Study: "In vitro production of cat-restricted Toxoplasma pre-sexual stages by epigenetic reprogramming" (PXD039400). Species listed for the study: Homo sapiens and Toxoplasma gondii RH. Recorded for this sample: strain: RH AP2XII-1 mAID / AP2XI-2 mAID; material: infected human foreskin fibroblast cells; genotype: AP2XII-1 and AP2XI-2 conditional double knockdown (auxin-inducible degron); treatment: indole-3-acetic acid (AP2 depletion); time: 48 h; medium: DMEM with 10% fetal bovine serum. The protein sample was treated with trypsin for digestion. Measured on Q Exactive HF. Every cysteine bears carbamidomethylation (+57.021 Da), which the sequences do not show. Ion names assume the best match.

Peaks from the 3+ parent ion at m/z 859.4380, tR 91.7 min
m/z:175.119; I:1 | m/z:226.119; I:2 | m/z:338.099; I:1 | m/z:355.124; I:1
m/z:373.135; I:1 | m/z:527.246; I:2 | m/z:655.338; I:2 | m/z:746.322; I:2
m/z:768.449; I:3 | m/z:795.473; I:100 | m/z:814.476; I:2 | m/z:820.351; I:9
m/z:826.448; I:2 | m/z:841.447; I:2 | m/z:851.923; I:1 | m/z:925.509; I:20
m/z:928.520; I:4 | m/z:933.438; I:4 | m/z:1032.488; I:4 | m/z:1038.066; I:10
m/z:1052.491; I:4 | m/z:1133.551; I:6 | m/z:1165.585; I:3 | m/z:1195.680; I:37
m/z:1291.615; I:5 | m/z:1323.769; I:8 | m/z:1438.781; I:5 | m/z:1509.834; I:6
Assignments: y1 (175.12) | y7 (814.48) | y8 (928.52) | y11 (1195.68) | y12 (1323.77) | y14 (1509.83) | y18++ (925.51) | y20++ (1038.07) | b3 (373.14) | b3-H2O (355.12) | int PTAAAD (527.25)
Peptide candidates: {"ENEEPQPTAAADKPAVNAQLLVDR": "90%"}
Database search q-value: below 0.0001
Protein match: Putative transmembrane protein (BN1205_014440, A0A0F7UMW9)
Residues: 153-176
Order not shown by the fragments: E1-E3, P5-Q6, P7-A10, A11-D12, P14-V16, A18-D23